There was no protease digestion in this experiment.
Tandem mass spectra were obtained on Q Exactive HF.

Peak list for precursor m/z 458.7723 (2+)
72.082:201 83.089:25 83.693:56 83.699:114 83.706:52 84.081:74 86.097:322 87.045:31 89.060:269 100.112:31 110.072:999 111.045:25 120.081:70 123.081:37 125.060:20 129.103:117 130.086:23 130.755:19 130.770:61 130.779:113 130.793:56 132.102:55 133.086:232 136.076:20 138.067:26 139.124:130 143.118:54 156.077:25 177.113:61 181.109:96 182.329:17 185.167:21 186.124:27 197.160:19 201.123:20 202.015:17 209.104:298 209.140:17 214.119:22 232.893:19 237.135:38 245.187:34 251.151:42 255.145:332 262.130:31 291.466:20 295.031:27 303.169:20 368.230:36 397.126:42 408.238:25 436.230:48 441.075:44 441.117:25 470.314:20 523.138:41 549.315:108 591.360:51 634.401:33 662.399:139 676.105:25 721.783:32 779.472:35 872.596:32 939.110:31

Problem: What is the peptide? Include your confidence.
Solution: HAAGVLLHV (prob. 99%)

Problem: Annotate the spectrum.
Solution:
* 72.08 = immonium V
* 86.10 = immonium L/I
* 110.07 = immonium H
* 181.11 = a2
* 209.10 = b2
* 237.14 = y2-18
* 251.15 = internal-LH
* 255.15 = y2
* 262.13 = b3-18
* 368.23 = y3
* 408.24 = a5
* 436.23 = b5
* 549.32 = b6
* 634.40 = a7
* 662.40 = b7
* 779.47 = y8

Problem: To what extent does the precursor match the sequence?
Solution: The deviation from the calculated m/z of 458.7718 is +1.1 ppm.

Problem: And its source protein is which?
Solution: Probable palmitoyltransferase ZDHHC24 (ZDHHC24, Q6UX98), residues 145 to 153.

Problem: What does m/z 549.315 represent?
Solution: m/z 549.315: b6, the first 6 residues (HAAGVL), charge 1+.